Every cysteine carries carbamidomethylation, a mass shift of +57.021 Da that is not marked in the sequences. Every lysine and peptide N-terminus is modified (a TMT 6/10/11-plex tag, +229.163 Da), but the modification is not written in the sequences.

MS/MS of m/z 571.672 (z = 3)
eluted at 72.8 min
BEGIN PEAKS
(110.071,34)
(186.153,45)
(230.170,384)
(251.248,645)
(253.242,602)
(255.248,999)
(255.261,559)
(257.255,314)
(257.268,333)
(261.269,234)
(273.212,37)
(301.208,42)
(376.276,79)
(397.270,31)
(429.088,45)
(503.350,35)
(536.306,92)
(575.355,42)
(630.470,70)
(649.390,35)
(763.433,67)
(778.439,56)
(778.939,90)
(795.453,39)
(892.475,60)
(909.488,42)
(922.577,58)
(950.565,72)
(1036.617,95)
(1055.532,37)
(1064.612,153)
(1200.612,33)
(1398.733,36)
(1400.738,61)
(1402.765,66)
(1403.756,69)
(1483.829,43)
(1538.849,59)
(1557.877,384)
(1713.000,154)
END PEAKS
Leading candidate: AKYENLCK
Assignment confidence: 0.90
Mods: only the fixed ones
Calculated monoisotopic mass: 1711.9900 Da
Share of listed intensity explained: 23%
Taxon: Cyprinodon variegatus
Order not fixed by the main ion series: none
Fragment annotation: [(230.170, "intact tag"), (273.212, "a1"), (301.208, "b1"), (376.276, "y1"), (536.306, "y2"), (630.470, "a2"), (649.390, "y3"), (763.433, "y4"), (892.475, "y5"), (922.577, "a4"), (950.565, "b4"), (1036.617, "a5"), (1055.532, "y6"), (1064.612, "b5"), (1713.000, "precursor")]

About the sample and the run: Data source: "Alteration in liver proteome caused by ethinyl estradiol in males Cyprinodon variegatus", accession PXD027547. The sample under study is from Cyprinodon variegatus. Digestion was done with trypsin. Measurements were performed with LTQ Orbitrap Elite as the instrument.